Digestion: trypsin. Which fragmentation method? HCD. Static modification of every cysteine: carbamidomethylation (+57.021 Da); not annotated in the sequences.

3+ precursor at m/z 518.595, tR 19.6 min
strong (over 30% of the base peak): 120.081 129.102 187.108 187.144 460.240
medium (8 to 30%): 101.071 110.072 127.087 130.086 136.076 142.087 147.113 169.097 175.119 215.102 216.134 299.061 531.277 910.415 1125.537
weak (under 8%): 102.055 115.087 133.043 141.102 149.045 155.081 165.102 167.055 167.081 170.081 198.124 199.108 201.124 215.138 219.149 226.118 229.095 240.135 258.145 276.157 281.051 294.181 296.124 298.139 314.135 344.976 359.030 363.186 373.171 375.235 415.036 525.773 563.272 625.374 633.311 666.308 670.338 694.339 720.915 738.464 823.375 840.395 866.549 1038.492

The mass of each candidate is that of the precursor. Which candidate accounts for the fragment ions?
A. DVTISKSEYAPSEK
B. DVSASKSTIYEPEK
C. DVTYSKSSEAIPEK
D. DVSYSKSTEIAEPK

Final answer: A, DVTISKSEYAPSEK.

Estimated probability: 99%
Ions assigned: 102.055 (E immonium), 129.102 (y1-H2O), 130.086 (y1-NH3), 136.076 (Y immonium), 141.102 (int(AP-CO)), 147.113 (y1), 169.097 (int(AP)), 187.108 (a2), 187.144 (int(TI-CO)), 198.124 (int(SK-H2O)), 201.124 (int(VT)), 215.102 (b2), 215.138 (int(TI)), 216.134 (int(SK)), 258.145 (y2-H2O), 276.157 (y2), 296.124 (int(PSE-H2O)), 298.139 (b3-H2O), 314.135 (int(PSE)), 363.186 (y3), 460.240 (y4), 531.277 (y5), 563.272 (y10^2+), 670.338 (y12^2+), 694.339 (y6), 823.375 (y7), 910.415 (y8), 1125.537 (y10)